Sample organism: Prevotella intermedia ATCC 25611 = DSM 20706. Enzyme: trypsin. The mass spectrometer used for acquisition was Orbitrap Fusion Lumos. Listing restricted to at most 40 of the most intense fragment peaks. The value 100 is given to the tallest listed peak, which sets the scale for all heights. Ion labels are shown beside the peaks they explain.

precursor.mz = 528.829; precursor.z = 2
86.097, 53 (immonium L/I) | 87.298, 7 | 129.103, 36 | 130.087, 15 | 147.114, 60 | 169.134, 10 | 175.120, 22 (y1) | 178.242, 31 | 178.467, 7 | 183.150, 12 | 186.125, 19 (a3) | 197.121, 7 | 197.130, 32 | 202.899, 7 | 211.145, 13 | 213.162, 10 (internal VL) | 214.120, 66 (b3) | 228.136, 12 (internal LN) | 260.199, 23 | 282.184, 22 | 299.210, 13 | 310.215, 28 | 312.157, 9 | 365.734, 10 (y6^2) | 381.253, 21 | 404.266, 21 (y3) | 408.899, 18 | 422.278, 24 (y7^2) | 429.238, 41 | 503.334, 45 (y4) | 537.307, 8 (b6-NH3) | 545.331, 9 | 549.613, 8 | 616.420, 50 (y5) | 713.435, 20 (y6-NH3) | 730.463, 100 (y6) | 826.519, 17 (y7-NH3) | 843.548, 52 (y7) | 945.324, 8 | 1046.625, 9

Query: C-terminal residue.
R, that is, arginine.

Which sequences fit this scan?
GGVLNLVTKR (high, 99%)

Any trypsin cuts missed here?
Yes, 1; the enzyme did not cut after K9.

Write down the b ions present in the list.
b3.

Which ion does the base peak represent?
What appears at m/z 730.463 is y6, namely the last 6 residues (NLVTKR), charge 1+.